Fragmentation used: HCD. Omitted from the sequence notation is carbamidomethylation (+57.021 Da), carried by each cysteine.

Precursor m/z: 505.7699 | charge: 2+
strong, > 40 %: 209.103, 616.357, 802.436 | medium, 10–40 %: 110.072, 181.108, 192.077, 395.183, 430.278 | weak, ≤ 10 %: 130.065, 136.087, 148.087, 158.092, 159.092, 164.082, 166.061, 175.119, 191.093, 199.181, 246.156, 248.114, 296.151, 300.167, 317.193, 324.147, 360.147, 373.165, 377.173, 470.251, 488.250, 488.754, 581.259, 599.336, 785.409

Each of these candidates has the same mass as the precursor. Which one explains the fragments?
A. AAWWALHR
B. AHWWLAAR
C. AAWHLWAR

B
b and y ion matches: 2 for A, 10 for B and 3 for C.

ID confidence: confident
What each peak is:
ion	m/z
y(6)+	802.436
b(2)+	209.103
y(5)+	616.357
b(3)+	395.183
a(2)+	181.108
y(4)+	430.278
Imm-H	110.072
y(1)+	175.119
y(3)+	317.193
int(HW)	324.147
y(6)-NH3+	785.409
y(2)+	246.156
int(WW)	373.165
y(3)-NH3+	300.167
y(7)++	470.251
b(2)-H2O+	191.093
int(HW-CO)	296.151
b(3)-H2O+	377.173
y(1)-NH3+	158.092
y(5)-NH3+	599.336
Imm-W	159.092
b(4)+	581.259